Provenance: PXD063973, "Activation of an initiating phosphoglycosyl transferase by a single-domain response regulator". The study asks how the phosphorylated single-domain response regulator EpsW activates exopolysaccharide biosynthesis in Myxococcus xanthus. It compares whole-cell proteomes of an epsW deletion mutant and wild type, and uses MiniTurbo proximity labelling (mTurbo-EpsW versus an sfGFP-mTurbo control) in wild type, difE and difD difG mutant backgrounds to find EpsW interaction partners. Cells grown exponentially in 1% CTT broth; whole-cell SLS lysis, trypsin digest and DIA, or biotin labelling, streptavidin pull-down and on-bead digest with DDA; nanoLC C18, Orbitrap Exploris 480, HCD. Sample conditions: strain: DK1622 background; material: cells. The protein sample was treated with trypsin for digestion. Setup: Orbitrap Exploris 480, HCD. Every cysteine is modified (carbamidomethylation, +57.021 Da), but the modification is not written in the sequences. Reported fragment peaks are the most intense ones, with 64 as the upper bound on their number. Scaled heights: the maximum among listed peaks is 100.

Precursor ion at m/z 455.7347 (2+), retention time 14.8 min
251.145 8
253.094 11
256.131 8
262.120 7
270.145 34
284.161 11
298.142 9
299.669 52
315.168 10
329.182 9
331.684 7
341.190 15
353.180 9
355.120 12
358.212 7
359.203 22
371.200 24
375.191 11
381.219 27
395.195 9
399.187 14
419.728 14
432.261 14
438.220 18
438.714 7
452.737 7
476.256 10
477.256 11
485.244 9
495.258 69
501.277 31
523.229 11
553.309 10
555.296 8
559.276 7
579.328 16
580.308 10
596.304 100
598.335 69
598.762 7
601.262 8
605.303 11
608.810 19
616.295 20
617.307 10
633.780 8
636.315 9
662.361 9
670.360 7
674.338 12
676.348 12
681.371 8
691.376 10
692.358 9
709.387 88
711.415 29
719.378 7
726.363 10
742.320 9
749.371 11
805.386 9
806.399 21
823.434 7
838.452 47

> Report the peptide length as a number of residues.
8 amino acid residues.

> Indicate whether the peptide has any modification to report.
Nope.

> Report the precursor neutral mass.
That works out to 909.455 Da: (m/z − 1.00728) × 2.

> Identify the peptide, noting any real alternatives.
SNLTNFSK
Assignment confidence: firm, 99%

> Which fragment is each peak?
y3 (381.219) | y4 (495.258) | y5 (596.304) | y6 (709.387) | y7 (823.434) | b3 (315.168) | y6-H2O (691.376) | y6-NH3 (692.358) | y7-NH3 (806.399) | b3-NH3 (298.142) | b4-NH3 (399.187) | int. NLT (329.182)

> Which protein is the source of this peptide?
Elongation factor G 1 (fusA1, Q1D9P5), residues 418 to 425.

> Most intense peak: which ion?
m/z 596.304 corresponds to y5, i.e. the last 5 residues (TNFSK), charge 1+.

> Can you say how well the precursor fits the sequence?
Expected m/z 455.7351; deviation -0.8 ppm.